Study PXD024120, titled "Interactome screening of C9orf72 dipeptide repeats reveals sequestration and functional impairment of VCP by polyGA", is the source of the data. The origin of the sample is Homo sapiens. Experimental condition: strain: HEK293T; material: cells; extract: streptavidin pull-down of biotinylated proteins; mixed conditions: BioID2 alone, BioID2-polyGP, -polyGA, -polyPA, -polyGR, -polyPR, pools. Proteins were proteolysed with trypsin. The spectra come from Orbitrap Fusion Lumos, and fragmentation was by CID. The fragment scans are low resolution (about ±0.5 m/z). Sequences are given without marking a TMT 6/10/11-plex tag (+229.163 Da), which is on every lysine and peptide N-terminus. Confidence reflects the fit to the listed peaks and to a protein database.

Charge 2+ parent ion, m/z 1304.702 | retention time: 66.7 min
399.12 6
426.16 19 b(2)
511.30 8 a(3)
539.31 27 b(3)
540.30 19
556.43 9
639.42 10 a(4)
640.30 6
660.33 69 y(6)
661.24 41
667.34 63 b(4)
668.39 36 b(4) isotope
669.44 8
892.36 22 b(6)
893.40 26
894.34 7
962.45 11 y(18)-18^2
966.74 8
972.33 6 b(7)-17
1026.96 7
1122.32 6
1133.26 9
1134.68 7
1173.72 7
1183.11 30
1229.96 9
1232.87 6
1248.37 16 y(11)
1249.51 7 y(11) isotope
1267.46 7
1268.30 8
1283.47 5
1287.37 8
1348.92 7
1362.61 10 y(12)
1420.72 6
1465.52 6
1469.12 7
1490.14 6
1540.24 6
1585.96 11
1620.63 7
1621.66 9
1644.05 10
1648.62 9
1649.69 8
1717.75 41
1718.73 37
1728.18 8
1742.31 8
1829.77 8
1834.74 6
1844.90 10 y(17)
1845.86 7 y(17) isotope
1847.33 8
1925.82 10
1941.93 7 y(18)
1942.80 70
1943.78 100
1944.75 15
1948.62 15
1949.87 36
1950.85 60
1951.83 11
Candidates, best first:
1. PVLQPQPGSLNSSIWDGSEVLR [90%]
Modified residues: only the fixed ones | Calculated monoisotopic mass: 2607.3860 Da | Explained intensity: 30% | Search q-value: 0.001 | Species: Homo sapiens | Stretches of unproven order: P1-V2, P7-L10, S12-D16, G17-R22